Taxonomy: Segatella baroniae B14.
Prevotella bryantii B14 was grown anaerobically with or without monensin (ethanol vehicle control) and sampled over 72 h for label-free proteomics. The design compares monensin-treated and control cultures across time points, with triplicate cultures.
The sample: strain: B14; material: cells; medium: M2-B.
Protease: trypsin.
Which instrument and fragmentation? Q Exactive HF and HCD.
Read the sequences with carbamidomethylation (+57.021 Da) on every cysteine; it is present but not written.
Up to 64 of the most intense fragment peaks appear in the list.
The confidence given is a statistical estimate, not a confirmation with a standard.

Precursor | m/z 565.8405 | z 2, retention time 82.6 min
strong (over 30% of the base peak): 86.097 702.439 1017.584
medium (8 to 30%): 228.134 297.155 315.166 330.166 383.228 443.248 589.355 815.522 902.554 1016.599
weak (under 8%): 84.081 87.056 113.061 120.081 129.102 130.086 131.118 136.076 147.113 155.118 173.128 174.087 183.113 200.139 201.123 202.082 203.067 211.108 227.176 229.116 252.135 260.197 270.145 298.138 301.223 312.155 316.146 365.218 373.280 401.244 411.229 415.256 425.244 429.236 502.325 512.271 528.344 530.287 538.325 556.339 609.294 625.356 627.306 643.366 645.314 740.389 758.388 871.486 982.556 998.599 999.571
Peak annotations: imm. L/I at 86.097, y6 at 702.439, y9 at 1017.584, y8 at 902.554, y5 at 589.355, y7 at 815.522, internal-LSE at 330.166, internal-ILSE at 443.248, b3-H2O at 298.138, y1 at 147.113, b2-H2O at 211.108, y2 at 260.197, y3 at 373.280, y4 at 502.325, b3 at 316.146, b2 at 229.116, y9-H2O at 999.571, imm. K-NH3 at 84.081, y1-H2O at 129.102, a2 at 201.123, y1-NH3 at 130.086, b7 at 758.388, internal-LSE-H2O at 312.155, internal-IL at 227.176, b4 at 429.236, b7-H2O at 740.389, b4-H2O at 411.229, b8 at 871.486, internal-N[Deamidated]S at 203.067
Peptide candidates: {"IN[Deamidated]SILSELLK": "weak, 50%", "INSILSELLK selected as M+1": "weak, 40%"}
Either deamidation, or the instrument picked a heavier isotope.
Protein match: Endopeptidase PepO (pepO, D8DYM9)